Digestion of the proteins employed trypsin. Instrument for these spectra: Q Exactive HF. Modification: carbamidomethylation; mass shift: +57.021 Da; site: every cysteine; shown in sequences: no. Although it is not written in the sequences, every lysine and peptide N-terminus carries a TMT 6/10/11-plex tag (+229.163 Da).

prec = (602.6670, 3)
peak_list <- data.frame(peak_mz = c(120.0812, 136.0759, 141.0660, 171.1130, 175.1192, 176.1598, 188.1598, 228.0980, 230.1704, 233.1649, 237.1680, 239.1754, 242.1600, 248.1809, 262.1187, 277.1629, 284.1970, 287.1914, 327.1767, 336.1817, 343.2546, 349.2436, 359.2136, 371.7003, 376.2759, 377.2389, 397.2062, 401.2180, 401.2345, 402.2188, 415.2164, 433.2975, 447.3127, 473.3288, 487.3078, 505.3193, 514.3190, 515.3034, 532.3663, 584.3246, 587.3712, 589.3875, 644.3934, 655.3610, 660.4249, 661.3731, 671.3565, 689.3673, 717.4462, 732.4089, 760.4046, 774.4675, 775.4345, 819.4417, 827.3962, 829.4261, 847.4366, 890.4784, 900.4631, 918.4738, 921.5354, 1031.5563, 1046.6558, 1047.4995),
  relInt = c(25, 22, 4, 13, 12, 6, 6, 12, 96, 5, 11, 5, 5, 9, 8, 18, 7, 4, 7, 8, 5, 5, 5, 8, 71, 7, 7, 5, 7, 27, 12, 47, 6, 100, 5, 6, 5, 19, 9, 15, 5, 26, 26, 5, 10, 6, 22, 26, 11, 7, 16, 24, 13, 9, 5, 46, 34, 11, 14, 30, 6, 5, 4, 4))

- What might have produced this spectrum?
  GDLSSASAIMGNPK (prob. 0.99)

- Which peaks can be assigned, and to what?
    230.1704 tag ion
  237.1680 y2++
  287.1914 b1+
  376.2759 y1+
  402.2188 b2+
  473.3288 y2+
  487.3078 a3+
  515.3034 b3+
  584.3246 b4-H2O+
  587.3712 y3+
  644.3934 y4+
  661.3731 a5+
  671.3565 b5-H2O+
  689.3673 b5+
  732.4089 a6+
  760.4046 b6+
  775.4345 y5+
  819.4417 a7+
  829.4261 b7-H2O+
  847.4366 b7+
  890.4784 a8+
  900.4631 b8-H2O+
  918.4738 b8+
  1031.5563 b9+